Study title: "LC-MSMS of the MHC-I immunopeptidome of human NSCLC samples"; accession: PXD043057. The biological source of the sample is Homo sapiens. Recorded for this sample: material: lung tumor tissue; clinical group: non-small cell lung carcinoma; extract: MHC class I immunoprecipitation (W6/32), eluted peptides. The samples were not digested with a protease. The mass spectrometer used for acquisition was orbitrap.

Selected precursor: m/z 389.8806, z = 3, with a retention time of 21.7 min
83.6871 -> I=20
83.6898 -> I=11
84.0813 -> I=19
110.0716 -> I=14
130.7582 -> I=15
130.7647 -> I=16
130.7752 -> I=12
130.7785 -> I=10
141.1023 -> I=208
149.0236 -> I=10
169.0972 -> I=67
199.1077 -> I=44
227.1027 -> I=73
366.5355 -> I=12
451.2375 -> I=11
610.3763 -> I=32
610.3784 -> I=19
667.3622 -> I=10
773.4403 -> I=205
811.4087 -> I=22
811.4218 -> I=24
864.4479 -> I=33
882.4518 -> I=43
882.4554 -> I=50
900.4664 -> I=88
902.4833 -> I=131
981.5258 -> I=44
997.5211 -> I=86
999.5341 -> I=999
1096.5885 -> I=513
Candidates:
1) APPEYHRKAV, probability 99%
Modifications: none | Calculated mass: 1166.6196 Da | Precursor mass error: +0.3 ppm | Share of listed intensity explained: 83% | Backbone bonds with an ion: 5 of 9 | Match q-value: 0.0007 | Protein match: Mortality factor 4-like protein 1 (MORF4L1, Q9UBU8) | Location: 353-362 | Measured neutral mass: 1166.620 Da | Residues whose order the peaks leave open: H6-V10
Peaks accounted for: 999.5341: y8+, 1096.5885: y9+, 141.1023: a2+, 773.4403: y6+, 902.4833: y7+, 227.1027: internal-PE, 169.0972: b2+, 981.5258: y8-H2O+, 199.1077: internal-PE-CO, 811.4218: internal-PEYHRK, 610.3784: y5+, 84.0813: K-NH3 immonium, 110.0716: H immonium